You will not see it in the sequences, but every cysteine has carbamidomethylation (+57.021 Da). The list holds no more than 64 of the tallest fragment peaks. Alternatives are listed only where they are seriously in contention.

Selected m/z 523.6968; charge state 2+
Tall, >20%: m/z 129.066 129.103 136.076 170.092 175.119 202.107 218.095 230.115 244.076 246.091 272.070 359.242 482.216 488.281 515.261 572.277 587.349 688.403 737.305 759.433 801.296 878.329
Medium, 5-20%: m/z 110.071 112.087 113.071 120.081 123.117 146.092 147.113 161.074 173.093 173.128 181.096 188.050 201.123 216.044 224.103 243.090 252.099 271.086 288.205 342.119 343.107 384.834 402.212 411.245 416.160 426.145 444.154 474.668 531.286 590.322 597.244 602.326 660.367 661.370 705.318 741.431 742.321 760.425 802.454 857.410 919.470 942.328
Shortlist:
1. NMGM[Oxidation]DFCR, probability 0.95
Modified residues: oxidation on M4 | Precursor error: +1.0 ppm | Taxon: Homo sapiens | Order taken from the database: N1-M2, G3-M4, F6-C7
Fragment ions:
immonium R-NH3 112.087
immonium F 120.081
y1 175.119
a2 218.095
b2 246.091
y3 482.216
y4 597.244
y6-CH4SO 737.305
y6 801.296

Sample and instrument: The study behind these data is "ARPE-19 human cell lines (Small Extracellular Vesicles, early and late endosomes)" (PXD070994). The sample was obtained from Homo sapiens. The digestion used trypsin. Acquired on Q Exactive HF.